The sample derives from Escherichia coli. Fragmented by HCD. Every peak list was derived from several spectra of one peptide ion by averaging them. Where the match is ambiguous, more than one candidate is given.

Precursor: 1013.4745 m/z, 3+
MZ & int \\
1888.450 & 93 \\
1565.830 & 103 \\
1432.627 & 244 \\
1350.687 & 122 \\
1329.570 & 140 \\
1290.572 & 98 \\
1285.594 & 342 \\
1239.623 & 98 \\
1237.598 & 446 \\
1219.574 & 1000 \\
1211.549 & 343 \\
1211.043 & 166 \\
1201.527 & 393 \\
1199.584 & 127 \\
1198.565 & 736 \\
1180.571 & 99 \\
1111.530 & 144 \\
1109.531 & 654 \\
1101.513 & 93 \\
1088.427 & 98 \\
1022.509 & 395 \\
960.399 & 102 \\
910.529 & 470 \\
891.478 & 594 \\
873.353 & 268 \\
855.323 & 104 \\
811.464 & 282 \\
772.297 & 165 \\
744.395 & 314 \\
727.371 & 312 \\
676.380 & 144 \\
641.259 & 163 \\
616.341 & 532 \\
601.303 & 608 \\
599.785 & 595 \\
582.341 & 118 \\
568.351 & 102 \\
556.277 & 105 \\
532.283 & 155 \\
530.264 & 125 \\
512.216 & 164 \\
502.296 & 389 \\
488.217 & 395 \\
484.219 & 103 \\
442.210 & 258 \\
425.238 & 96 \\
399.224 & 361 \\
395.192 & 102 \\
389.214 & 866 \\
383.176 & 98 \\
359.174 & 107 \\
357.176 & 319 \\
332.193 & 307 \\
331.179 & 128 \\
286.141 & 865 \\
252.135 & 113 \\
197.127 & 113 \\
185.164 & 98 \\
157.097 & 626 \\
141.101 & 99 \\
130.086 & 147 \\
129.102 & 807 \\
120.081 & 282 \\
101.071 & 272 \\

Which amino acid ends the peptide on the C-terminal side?
Lysine (K)

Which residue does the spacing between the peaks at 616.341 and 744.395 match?
The spacing of 128.054 matches glutamine (Q), whose residue mass is 128.059.

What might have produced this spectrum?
{"GVEIMAPPGMEEMTSQLQSMFQNLGGQK": "high"}

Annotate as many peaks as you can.
332.193: y3+
389.214: y4+
502.296: y5+
616.341: y6+
744.395: y7+
891.478: y8+
1022.509: y9+
1109.531: y10+
1237.598: y11+
1350.687: y12+
1219.574: y22++
157.097: b2+
286.141: b3+
399.224: b4+
530.264: b5+
601.303: b6+
130.086: y1-NH3+
727.371: y7-NH3+
1211.043: y22-NH3++
129.102: a2+
252.135: int PPG
383.176: int PPGM
512.216: int PPGME
641.259: int PPGMEE
101.071: Imm-Q
120.081: Imm-F
1211.549: y22-NH3++ M+1

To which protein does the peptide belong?
ATP-dependent protease ATPase subunit HslU (hslU, P0A6H5), residues 183 to 210.

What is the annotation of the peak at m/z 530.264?
m/z 530.264 represents b5+, namely the first 5 residues (GVEIM), charge 1+.